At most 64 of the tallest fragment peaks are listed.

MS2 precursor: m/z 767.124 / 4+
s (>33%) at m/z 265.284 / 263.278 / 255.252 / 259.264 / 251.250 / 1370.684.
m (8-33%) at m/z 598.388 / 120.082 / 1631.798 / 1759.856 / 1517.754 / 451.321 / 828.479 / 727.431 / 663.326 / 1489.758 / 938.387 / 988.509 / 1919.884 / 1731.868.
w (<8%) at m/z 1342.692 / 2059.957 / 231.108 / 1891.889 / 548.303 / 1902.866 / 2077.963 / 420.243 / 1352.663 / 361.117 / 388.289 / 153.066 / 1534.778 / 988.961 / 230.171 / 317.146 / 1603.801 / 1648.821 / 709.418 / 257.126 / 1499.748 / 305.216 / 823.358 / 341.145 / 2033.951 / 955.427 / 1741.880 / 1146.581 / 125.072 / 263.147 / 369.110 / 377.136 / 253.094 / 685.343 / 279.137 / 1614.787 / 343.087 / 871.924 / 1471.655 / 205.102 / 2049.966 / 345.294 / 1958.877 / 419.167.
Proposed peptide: (+304.21)-DQDC(+57.02)DK(+304.21)FNQC(+57.02)GTC(+57.02)TEFK(+304.21) (0.99)
Calculated monoisotopic mass: 3064.4510 Da
Bonds covered: 16 of 16
Observed mass: 3064.467 Da
Peaks accounted for:
* 451.321 = y1+ +K(+304.21)
* 598.388 = y2+ +F
* 727.431 = y3+ +E
* 828.479 = y4+ +T
* 988.509 = y5+ +C(+57.02)
* 1146.581 = y7+ +GT
* 420.243 = b1+ +(+304.21)-D
* 548.303 = b2+ +Q
* 663.326 = b3+ +D
* 823.358 = b4+ +C(+57.02)
* 938.387 = b5+ +D
* 1370.684 = b6+ +K(+304.21)
* 1517.754 = b7+ +F
* 1631.798 = b8+ +N
* 1759.856 = b9+ +Q
* 1919.884 = b10+ +C(+57.02)
* 988.961 = b11++ +G
* 2077.963 = b12+ +T
* 709.418 = y3-H2O+
* 1352.663 = b6-H2O+
* 1499.748 = b7-H2O+
* 1614.787 = b8-NH3+
* 871.924 = b9-NH3++
* 1902.866 = b10-NH3+
* 1958.877 = b11-H2O+
* 2059.957 = b12-H2O+
* 1342.692 = a6+
* 1489.758 = a7+
* 1603.801 = a8+
* 1731.868 = a9+
* 1891.889 = a10+
* 2049.966 = a12+
* 120.082 = immonium F
* 305.216 = whole tag

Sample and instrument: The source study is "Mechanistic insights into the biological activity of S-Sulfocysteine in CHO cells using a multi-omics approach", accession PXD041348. The specimen is from Cricetulus griseus. Recorded for this sample: run type: fraction series; strain: CHO-K1 GS; material: cells; extract: tryptic peptides, high pH reversed-phase fraction; fraction: fraction 2. Protein digestion was performed with trypsin. The peptides were measured on timsTOF Pro.